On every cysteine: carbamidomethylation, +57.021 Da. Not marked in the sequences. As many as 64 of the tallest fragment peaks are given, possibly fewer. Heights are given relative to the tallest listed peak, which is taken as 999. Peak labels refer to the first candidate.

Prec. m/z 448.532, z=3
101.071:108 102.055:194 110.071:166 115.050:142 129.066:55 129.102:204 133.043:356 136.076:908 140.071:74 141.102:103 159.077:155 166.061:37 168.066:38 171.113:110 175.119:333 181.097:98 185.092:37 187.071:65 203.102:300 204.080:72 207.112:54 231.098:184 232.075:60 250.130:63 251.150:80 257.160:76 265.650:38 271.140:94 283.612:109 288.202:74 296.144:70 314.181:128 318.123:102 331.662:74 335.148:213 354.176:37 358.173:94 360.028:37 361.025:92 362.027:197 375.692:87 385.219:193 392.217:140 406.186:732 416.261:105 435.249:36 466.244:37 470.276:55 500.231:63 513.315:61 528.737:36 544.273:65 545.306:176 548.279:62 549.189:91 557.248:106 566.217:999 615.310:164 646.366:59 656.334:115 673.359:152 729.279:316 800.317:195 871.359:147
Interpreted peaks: y1 = 175.119 | y2 = 335.148 | y3 = 406.186 | y4 = 566.217 | y4 2+ = 283.612 | y5 = 729.279 | y6 = 800.317 | y7 = 871.359 | y8 2+ = 557.248 | b2 = 231.098 | b4 = 544.273 | b5 = 615.310 | y2-NH3 = 318.123 | y4-NH3 = 549.189 | a2 = 203.102 | internal-CA-CO = 204.080 | internal-CA = 232.075 | internal-K(+114.04)A = 314.181 | internal-K(+114.04)AA = 385.219 | internal-K(+114.04)AAY = 548.279 | immonium E = 102.055 | immonium C(cam) = 133.043 | immonium Y = 136.076
Assignment: TEK(+114.04)AAYCACR - 0.99
Mods: a diglycine remnant of ubiquitin on K3
Calculated monoisotopic mass: 1342.5758 Da
Explained intensity: 63%
Bonds covered: 8 of 9
From protein: Prolow-density lipoprotein receptor-related protein 1 (Lrp1, Q91ZX7)
Residues: 3802-3811
Protein's organism: Mus musculus

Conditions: The sample was taken from Mus musculus. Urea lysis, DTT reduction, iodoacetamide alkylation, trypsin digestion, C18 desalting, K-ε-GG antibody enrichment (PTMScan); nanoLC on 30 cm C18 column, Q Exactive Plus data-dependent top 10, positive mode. Digest: trypsin. Peptide fragmentation: HCD.